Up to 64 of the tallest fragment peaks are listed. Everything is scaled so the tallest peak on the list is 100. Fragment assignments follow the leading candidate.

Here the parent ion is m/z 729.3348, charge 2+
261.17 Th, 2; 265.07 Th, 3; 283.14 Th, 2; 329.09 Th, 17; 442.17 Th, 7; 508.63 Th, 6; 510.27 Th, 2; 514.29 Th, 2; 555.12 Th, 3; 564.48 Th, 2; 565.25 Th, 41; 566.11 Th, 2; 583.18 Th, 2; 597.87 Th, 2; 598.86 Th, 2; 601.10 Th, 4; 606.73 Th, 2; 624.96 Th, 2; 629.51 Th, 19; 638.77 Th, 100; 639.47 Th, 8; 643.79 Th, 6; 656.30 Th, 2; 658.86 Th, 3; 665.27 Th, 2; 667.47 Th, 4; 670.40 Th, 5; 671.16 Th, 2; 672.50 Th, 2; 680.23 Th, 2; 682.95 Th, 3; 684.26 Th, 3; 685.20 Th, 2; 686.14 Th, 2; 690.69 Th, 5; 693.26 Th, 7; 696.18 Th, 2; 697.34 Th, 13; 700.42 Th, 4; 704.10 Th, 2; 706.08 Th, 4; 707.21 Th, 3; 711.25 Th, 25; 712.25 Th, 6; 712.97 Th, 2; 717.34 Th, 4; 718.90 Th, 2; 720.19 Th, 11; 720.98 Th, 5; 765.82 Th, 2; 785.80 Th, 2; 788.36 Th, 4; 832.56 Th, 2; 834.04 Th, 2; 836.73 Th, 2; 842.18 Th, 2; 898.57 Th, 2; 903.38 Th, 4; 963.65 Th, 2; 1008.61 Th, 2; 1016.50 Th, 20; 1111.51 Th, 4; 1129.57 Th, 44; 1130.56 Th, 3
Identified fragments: 329.09 y2 +M(ox)Y, 442.17 y3 +L, 670.40 y5 +DL, 788.36 b5, 903.38 b6 +D, 1016.50 b7 +L, 1129.57 b8 +L, 1111.51 b8-H2O, 720.19 p-H2O++, 1130.56 b8 13C
Sequence: (tmt)-QADDEDLLM(ox)Y
Match confidence: firm, 99%
Molecular formula: C59[13C]4H97N12[15N]O24S
Theoretical neutral mass: 1456.6595 Da
Error: -3.0 ppm
Cleavages seen: 4 of 9
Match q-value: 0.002
Protein's organism: Rattus norvegicus
Neutral mass: 1456.655 Da
Peptide ends: one end was not made by the enzyme
Order taken from the database: Q1-E5, M9-Y10

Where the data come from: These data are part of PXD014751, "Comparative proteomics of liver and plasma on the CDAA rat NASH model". The biological material was derived from Rattus norvegicus. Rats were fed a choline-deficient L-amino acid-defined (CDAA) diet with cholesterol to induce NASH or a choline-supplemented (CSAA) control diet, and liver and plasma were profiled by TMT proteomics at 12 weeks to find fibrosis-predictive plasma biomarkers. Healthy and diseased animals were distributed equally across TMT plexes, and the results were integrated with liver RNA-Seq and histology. Conditions of this sample: strain: Han Wistar (RjHan:WI); time: 12 weeks on diet; diet: CDAA and CSAA animals mixed in one TMT plex. Proteins were cut into peptides with trypsin. The instrument was Orbitrap Fusion Lumos, and the fragmentation method was CID. Fragment masses are of low resolution, good to about 0.5 m/z.